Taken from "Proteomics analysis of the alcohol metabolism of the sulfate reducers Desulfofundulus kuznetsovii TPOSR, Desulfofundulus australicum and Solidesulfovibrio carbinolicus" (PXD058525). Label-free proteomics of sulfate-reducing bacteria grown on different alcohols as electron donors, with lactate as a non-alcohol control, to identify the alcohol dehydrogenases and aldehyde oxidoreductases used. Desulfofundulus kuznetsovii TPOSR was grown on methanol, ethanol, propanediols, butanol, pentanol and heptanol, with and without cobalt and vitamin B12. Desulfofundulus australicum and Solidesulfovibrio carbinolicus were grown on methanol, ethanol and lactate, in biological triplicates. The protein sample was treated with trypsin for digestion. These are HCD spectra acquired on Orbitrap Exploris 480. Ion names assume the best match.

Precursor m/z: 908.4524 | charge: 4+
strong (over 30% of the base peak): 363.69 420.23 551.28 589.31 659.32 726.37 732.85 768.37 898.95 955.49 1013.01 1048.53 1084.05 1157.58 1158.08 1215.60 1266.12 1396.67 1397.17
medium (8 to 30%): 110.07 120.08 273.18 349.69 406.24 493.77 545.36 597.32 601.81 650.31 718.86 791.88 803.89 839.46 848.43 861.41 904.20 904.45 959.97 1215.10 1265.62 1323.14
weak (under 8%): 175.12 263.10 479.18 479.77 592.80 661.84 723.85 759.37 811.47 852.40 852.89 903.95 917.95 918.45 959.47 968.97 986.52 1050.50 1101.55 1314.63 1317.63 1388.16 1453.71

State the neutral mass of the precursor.
3629.780 Da, calculated as (m/z − 1.00728) × 4.

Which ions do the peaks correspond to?
m/z 175.12: y1 +R
m/z 545.36: y4 +RLT
m/z 273.18: y4++
m/z 597.32: y10++
m/z 661.84: y11++ +E
m/z 791.88: y13++ +ME
m/z 848.43: y14++ +I
m/z 898.95: y15++ +T
m/z 955.49: y16++ +L
m/z 1013.01: y17++ +D
m/z 1048.53: y18++ +A
m/z 1084.05: y19++ +A
m/z 1157.58: y20++ +F
m/z 1215.10: y21++ +D
m/z 1265.62: y22++ +T
m/z 1323.14: y23++ +D
m/z 1396.67: y24++ +F
m/z 589.31: b5
m/z 726.37: b6 +H
m/z 363.69: b6++
m/z 839.46: b7 +I
m/z 420.23: b7++
m/z 986.52: b8 +F
m/z 493.77: b8++
m/z 1101.55: b9 +D
m/z 551.28: b9++
m/z 601.81: b10++ +T
m/z 1317.63: b11 +D
m/z 659.32: b11++
m/z 732.85: b12++ +F
m/z 768.37: b13++ +A
m/z 803.89: b14++ +A
m/z 861.41: b15++ +D
m/z 917.95: b16++ +L
m/z 1388.16: y24-NH3++
m/z 592.80: b10-H2O++
m/z 650.31: b11-H2O++
m/z 723.85: b12-H2O++
m/z 759.37: b13-H2O++
m/z 852.40: b15-H2O++
m/z 852.89: b15-NH3++
m/z 959.47: b17-H2O++
m/z 811.47: a7
m/z 903.95: p-H2O++++
m/z 904.20: p-NH3++++
m/z 263.10: int FD
m/z 479.18: int FDTD
m/z 110.07: imm(H)
m/z 120.08: imm(F)
m/z 904.45: p-NH3++++ 13C
m/z 959.97: b17-H2O++ 13C
m/z 1158.08: y20++ 13C
m/z 1215.60: y21++ 13C
m/z 1266.12: y22++ 13C
m/z 1397.17: y24++ 13C

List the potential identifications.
{"RLGFDHIFDTDFAADLTIMEEGSEFLDRLTR": "confident"}

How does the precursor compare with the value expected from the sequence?
Calculated m/z 908.4438 implies an error of +9.5 ppm.

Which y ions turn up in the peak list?
y1, y4, y10, y11, y13, y14, y15, y16, y17, y18, y19, y20, y21, y22, y23 and y24.

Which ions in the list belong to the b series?
b5, b6, b7, b8, b9, b10, b11, b12, b13, b14, b15 and b16.